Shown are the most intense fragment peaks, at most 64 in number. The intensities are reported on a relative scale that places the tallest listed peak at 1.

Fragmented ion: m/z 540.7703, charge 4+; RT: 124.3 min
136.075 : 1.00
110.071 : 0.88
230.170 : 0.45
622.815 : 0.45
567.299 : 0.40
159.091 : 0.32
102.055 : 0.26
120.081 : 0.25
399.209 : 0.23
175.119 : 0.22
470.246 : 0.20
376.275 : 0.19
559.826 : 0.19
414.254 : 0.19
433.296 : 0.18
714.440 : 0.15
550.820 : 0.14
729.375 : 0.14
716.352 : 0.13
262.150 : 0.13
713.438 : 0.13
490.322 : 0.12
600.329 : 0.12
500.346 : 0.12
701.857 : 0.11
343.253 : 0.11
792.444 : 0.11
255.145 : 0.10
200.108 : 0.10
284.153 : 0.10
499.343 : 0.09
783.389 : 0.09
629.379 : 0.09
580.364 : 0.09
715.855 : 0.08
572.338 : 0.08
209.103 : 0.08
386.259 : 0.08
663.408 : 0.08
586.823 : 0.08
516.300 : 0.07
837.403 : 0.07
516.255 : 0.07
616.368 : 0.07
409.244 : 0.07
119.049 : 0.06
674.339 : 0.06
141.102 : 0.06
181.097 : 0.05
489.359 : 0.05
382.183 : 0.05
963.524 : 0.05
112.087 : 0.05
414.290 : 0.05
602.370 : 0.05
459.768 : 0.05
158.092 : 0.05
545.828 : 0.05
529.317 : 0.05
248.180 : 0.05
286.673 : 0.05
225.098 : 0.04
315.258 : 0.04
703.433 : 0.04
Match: (+229.16)-PSWEPFRDWYPAHSR
How sure: confident, 99%
Monoisotopic mass: 2159.0540 Da
Mass error: -0.9 ppm
Bond coverage: 10 of 14
Protein match: Heat shock protein beta-1 (Hspb1, P14602)
Location: 14-28
Species: Mus musculus
Neutral mass: 2159.052 Da
Cleavage: one end was not made by the enzyme
Peaks accounted for: [(102.055, "E immonium"), (110.071, "H immonium"), (112.087, "R-NH3 immonium"), (120.081, "F immonium"), (136.075, "Y immonium"), (158.092, "y1-NH3"), (159.091, "W immonium"), (175.119, "y1"), (200.108, "y3²⁺"), (209.103, "internal AH"), (225.098, "internal HS"), (230.170, "cleaved tag"), (262.150, "y2"), (284.153, "y5²⁺"), (382.183, "y3-NH3"), (386.259, "a2"), (399.209, "y3"), (414.254, "b2"), (470.246, "y4"), (516.255, "internal PFRD"), (567.299, "y5"), (572.338, "a3"), (600.329, "b3"), (622.815, "b8²⁺"), (715.855, "b9²⁺"), (716.352, "y11²⁺"), (729.375, "b4"), (837.403, "b11-NH3²⁺")]

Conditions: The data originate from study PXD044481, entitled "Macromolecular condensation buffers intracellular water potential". Source species: Mus musculus. enzyme=trypsin. The measurements used Q Exactive as the mass spectrometer and HCD for fragmentation.